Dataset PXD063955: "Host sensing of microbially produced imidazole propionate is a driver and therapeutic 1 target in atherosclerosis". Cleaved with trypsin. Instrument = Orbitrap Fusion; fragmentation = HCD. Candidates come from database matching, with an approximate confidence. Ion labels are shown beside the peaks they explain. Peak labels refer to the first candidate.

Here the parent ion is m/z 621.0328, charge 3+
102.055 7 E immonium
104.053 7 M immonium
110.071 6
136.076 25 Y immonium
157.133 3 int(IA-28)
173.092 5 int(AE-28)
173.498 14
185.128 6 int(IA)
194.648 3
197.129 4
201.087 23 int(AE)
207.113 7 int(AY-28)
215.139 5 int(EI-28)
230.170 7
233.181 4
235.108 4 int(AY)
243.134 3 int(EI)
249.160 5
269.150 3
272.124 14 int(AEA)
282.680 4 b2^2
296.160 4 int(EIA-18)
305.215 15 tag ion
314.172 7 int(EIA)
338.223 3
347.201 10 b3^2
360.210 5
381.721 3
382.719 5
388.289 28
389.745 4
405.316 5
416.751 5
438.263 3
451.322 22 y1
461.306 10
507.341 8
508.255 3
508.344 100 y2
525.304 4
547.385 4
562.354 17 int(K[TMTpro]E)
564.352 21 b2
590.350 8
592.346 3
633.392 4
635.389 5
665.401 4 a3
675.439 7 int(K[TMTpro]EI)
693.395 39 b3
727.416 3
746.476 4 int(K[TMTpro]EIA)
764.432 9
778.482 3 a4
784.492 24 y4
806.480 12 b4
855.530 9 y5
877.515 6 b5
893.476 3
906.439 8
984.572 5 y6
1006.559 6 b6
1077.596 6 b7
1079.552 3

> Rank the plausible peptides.
MK[TMTpro]EIAEAYLGK[TMTpro]
Chance of being right: 0.99

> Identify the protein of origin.
Heat shock cognate 71 kDa protein (Hspa8, P63017), residues 127 to 137.